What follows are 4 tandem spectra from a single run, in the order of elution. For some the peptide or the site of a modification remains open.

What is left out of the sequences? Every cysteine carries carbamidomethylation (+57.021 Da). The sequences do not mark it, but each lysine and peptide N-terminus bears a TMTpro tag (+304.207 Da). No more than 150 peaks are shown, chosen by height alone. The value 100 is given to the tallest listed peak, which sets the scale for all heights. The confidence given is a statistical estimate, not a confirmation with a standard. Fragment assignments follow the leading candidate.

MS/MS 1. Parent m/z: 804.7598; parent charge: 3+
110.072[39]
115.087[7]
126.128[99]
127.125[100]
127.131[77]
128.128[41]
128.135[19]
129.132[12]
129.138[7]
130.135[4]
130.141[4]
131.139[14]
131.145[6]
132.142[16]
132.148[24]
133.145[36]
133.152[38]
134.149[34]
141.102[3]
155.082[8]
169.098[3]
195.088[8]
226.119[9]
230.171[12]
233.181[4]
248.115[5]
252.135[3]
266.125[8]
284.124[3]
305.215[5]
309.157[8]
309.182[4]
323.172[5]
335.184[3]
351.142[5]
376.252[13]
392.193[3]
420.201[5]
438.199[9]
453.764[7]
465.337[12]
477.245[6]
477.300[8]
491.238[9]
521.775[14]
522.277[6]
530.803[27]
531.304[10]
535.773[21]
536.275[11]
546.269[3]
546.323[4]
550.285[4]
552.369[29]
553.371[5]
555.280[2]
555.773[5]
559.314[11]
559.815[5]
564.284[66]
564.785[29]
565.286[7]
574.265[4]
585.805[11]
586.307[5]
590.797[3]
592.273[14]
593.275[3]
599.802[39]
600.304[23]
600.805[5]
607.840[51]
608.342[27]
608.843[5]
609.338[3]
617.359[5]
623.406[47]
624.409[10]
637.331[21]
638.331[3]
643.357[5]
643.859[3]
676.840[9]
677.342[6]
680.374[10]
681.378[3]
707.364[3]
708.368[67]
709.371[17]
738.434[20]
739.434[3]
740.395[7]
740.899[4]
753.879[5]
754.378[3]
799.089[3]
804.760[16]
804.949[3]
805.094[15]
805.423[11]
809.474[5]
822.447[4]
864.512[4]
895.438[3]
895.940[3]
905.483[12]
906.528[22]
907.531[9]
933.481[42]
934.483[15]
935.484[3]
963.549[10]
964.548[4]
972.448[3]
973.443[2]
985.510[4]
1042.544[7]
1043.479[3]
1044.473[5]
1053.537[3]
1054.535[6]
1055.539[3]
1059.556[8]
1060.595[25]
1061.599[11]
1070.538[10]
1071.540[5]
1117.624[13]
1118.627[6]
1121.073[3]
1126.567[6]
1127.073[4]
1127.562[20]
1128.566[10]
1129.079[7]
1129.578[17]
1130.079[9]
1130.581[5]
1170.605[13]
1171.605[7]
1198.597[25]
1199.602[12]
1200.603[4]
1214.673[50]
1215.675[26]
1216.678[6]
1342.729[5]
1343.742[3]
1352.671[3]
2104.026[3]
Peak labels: -
Possible identities: not identified

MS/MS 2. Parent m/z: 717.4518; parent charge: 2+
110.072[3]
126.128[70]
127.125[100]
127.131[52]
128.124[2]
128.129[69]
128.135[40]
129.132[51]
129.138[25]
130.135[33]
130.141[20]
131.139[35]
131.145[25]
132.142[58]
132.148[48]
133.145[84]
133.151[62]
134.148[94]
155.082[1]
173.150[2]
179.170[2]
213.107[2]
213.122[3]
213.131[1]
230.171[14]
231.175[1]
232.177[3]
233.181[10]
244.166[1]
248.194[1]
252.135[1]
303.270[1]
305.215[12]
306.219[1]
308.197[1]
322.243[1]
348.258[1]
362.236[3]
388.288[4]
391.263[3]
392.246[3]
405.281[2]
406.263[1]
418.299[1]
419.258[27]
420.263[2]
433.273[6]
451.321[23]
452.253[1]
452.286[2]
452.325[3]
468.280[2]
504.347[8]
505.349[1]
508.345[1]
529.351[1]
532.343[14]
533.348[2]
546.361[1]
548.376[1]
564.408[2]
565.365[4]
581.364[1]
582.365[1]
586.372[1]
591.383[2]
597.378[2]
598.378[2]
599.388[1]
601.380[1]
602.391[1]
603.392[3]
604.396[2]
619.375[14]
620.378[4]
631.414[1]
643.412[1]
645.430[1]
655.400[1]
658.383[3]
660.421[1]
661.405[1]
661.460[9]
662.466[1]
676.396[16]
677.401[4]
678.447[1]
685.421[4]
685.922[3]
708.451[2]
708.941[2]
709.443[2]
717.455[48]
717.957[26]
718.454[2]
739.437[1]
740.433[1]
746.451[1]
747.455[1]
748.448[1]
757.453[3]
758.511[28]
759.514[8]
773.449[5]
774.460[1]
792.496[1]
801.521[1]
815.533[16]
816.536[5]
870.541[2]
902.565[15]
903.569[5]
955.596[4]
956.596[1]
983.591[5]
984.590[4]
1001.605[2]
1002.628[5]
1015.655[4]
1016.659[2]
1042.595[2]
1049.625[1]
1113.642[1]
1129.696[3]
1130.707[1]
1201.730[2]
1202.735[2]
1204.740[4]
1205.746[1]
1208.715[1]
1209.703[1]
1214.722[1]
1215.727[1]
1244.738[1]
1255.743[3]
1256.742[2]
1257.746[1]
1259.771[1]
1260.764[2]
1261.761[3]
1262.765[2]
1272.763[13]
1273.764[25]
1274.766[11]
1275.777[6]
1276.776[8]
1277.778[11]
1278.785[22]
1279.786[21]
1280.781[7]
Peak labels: 451.321 (y1), 564.408 (y2), 661.460 (y3), 758.511 (y4), 815.533 (y5), 902.565 (y6), 1015.655 (y7), 419.258 (b1), 532.343 (b2), 619.375 (b3), 676.396 (b4), 773.449 (b5), 983.591 (b7), 658.383 (b4-H2O), 391.263 (a1), 504.347 (a2), 591.383 (a3), 955.596 (a7), 708.451 (p-H2O²⁺), 708.941 (p-NH3²⁺), 717.455 (p²⁺), 155.082 (int(GP)), 252.135 (int(GPP)), 308.197 (int(PPL)), 305.215 (cleaved tag), 126.128 (reporter), 127.125 (reporter), 127.131 (reporter), 128.124 (reporter), 128.129 (reporter), 128.135 (reporter), 129.132 (reporter), 129.138 (reporter), 130.135 (reporter), 130.141 (reporter), 131.139 (reporter), 131.145 (reporter), 132.142 (reporter), 132.148 (reporter), 133.145 (reporter), 133.151 (reporter), 134.148 (reporter), 306.219 (cleaved tag M+1), 420.263 (b1 M+1), 452.325 (y1 M+1), 505.349 (a2 M+1), 533.348 (b2 M+1), 620.378 (b3 M+1), 662.466 (y3 M+1), 677.401 (b4 M+1), 709.443 (p-NH3²⁺ M+1), 717.957 (p²⁺ M+1), 718.454 (p²⁺ M+2), 759.514 (y4 M+1), 816.536 (y5 M+1), 903.569 (y6 M+1), 956.596 (a7 M+1), 984.590 (b7 M+1), 1016.659 (y7 M+1)
Possible identities:
#1 NISGPPLK (0.99)

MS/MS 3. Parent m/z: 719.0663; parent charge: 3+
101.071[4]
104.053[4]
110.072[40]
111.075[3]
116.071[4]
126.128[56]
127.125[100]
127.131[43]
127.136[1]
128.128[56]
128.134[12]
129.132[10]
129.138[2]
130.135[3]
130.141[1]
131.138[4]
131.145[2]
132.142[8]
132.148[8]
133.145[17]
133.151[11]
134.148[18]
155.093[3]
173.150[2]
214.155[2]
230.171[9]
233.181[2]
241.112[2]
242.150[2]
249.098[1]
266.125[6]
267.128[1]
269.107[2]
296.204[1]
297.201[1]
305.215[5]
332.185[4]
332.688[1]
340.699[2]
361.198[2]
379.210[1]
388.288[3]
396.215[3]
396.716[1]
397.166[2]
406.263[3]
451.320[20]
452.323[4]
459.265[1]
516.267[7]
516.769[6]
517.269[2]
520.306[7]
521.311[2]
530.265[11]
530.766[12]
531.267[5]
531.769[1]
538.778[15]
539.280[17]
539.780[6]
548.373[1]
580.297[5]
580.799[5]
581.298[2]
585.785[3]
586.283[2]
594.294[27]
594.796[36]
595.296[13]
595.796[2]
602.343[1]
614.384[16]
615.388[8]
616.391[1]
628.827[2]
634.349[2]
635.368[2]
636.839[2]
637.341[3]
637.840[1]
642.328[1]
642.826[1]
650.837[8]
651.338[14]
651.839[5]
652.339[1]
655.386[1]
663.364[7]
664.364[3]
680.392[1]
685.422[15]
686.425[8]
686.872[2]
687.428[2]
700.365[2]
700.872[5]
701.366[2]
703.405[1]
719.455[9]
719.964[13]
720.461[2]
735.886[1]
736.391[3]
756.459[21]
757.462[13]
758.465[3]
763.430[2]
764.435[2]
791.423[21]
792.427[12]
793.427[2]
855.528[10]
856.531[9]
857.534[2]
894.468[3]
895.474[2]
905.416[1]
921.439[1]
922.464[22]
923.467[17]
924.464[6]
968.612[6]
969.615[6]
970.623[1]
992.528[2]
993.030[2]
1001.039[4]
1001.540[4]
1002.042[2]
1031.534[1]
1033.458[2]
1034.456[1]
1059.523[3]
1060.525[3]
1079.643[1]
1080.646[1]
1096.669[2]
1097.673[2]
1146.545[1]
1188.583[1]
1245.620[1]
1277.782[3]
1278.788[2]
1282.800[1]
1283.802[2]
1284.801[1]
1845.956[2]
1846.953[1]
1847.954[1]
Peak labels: 451.320 (y1), 614.384 (y2), 685.422 (y3), 756.459 (y4), 855.528 (y5), 968.612 (y6), 1096.669 (y7), 406.263 (b1), 520.306 (b2), 663.364 (b3), 791.423 (b4), 922.464 (b5), 1059.523 (b6), 530.265 (b6²⁺), 594.294 (b7²⁺), 650.837 (b8²⁺), 700.365 (b9²⁺), 735.886 (b10²⁺), 1079.643 (y7-NH3), 585.785 (b7-NH3²⁺), 642.328 (b8-NH3²⁺), 635.368 (a3), 763.430 (a4), 894.468 (a5), 1031.534 (a6), 214.155 (int(QL-CO)), 241.112 (int(MH-CO)), 242.150 (int(QL)), 266.125 (int(HQ)), 269.107 (int(MH)), 379.210 (int(HQL)), 397.166 (int(QMH)), 101.071 (immonium Q), 104.053 (immonium M), 110.072 (immonium H), 305.215 (cleaved tag), 126.128 (reporter), 127.125 (reporter), 127.131 (reporter), 127.136 (reporter), 128.128 (reporter), 128.134 (reporter), 129.132 (reporter), 129.138 (reporter), 130.135 (reporter), 130.141 (reporter), 131.138 (reporter), 131.145 (reporter), 132.142 (reporter), 132.148 (reporter), 133.145 (reporter), 133.151 (reporter), 134.148 (reporter), 111.075 (immonium H M+1), 267.128 (int(HQ) M+1), 452.323 (y1 M+1), 521.311 (b2 M+1), 530.766 (b6²⁺ M+1), 531.267 (b6²⁺ M+2), 531.769 (b6²⁺ M+3), 586.283 (b7-NH3²⁺ M+1), 594.796 (b7²⁺ M+1), 595.296 (b7²⁺ M+2), 595.796 (b7²⁺ M+3), 615.388 (y2 M+1), 616.391 (y2 M+2), 642.826 (b8-NH3²⁺ M+1), 664.364 (b3 M+1), 686.425 (y3 M+1), 687.428 (y3 M+2), 757.462 (y4 M+1), 758.465 (y4 M+2), 764.435 (a4 M+1), 792.427 (b4 M+1), 793.427 (b4 M+2), 856.531 (y5 M+1), 857.534 (y5 M+2), 895.474 (a5 M+1), 923.467 (b5 M+1), 924.464 (b5 M+2), 969.615 (y6 M+1), 970.623 (y6 M+2), 1060.525 (b6 M+1), 1080.646 (y7-NH3 M+1)
Possible identities:
#1 TNE[Methyl]QMHQLVAAYK (0.90)

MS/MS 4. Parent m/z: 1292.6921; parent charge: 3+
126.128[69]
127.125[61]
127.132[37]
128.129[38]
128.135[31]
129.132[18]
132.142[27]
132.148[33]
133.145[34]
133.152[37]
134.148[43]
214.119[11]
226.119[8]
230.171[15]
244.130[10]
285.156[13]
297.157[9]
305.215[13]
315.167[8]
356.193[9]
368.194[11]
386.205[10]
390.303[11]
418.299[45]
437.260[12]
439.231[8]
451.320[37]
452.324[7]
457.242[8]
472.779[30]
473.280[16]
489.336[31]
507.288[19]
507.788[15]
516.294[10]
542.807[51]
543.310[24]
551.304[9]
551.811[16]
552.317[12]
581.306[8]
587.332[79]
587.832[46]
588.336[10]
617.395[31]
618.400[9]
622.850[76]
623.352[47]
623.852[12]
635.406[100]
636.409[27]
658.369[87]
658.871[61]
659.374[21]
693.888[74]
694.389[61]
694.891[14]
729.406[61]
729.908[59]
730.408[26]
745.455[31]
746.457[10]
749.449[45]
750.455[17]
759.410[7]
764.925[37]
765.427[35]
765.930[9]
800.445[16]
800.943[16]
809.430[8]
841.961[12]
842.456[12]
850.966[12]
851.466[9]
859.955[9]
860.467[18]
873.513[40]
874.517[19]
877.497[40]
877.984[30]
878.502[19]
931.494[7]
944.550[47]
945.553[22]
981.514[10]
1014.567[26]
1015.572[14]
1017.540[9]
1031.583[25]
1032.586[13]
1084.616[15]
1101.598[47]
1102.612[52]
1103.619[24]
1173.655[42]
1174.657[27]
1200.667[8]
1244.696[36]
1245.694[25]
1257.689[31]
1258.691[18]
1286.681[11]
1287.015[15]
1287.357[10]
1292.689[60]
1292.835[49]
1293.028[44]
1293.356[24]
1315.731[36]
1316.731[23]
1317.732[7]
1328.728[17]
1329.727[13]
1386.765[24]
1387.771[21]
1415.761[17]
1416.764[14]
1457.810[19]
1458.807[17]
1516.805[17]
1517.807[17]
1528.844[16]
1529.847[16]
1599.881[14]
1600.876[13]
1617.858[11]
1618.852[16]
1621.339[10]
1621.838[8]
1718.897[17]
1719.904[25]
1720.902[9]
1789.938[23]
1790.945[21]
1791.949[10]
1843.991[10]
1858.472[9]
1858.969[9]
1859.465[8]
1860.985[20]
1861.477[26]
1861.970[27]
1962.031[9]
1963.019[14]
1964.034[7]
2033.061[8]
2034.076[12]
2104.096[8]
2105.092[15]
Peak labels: 451.320 (y1), 635.406 (y3), 749.449 (y4), 1014.567 (y6), 1101.598 (y7), 551.304 (y7²⁺), 1200.667 (y8), 1257.689 (y9), 1328.728 (y10), 1415.761 (y11), 1516.805 (y12), 1617.858 (y13), 809.430 (y13²⁺), 1718.897 (y14), 859.955 (y14²⁺), 1789.938 (y15), 1860.985 (y16), 1962.031 (y17), 981.514 (y17²⁺), 2033.061 (y18), 2104.096 (y19), 418.299 (b1), 489.336 (b2), 617.395 (b3), 745.455 (b4), 873.513 (b5), 944.550 (b6), 1031.583 (b7), 1102.612 (b8), 1173.655 (b9), 1244.696 (b10), 1315.731 (b11), 1386.765 (b12), 1457.810 (b13), 1528.844 (b14), 1599.881 (b15), 1621.339 (y33-NH3²⁺), 1084.616 (b8-H2O), 390.303 (a1), 1286.681 (p-NH3³⁺), 214.119 (int(AAA)), 226.119 (int(AAT-H2O)), 244.130 (int(AAT)), 285.156 (int(AAAA)), 315.167 (int(AAAT)), 305.215 (cleaved tag), 126.128 (reporter), 127.125 (reporter), 127.132 (reporter), 128.129 (reporter), 128.135 (reporter), 129.132 (reporter), 132.142 (reporter), 132.148 (reporter), 133.145 (reporter), 133.152 (reporter), 134.148 (reporter), 452.324 (y1 M+1), 551.811 (y7²⁺ M+1), 552.317 (y7²⁺ M+2), 618.400 (b3 M+1), 636.409 (y3 M+1), 746.457 (b4 M+1), 750.455 (y4 M+1), 874.517 (b5 M+1), 945.553 (b6 M+1), 1015.572 (y6 M+1), 1032.586 (b7 M+1), 1103.619 (b8 M+1), 1174.657 (b9 M+1), 1245.694 (b10 M+1), 1258.691 (y9 M+1), 1287.015 (p-NH3³⁺ M+1), 1287.357 (p-NH3³⁺ M+2), 1316.731 (b11 M+1), 1317.732 (b11 M+2), 1329.727 (y10 M+1), 1387.771 (b12 M+1), 1416.764 (y11 M+1), 1458.807 (b13 M+1), 1517.807 (y12 M+1), 1529.847 (b14 M+1), 1600.876 (b15 M+1), 1618.852 (y13 M+1), 1621.838 (y33-NH3²⁺ M+1), 1719.904 (y14 M+1), 1720.902 (y14 M+2), 1790.945 (y15 M+1), 1791.949 (y15 M+2), 1963.019 (y17 M+1), 1964.034 (y17 M+2), 2034.076 (y18 M+1), 2105.092 (y19 M+1)
Possible identities:
#1 LAQQQASAAAAAAAATAAATAATTTSAGVSHQNPSK picked at isotope +1 (0.99)

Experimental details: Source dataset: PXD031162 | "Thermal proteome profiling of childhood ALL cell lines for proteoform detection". Origin (species): Homo sapiens. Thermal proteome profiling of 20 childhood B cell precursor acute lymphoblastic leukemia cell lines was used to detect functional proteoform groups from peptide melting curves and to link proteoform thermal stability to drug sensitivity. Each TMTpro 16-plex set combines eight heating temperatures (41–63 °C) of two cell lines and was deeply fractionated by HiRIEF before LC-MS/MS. Cells heated 3 min at 8 temperatures (41–63 °C), freeze-thaw lysis, soluble fraction digested with Lys-C/trypsin, TMTpro 16-plex labeled (two cell lines per set), HiRIEF fractionation (pI 3-10), nanoLC C18 on Q Exactive HF, DDA top5 HCD. Sample conditions: material: cells; health: childhood B cell precursor acute lymphoblastic leukemia; extract: soluble protein after heat treatment; fraction: 57. The digesting enzyme was trypsin. How were the spectra acquired? On Q Exactive HF, using HCD.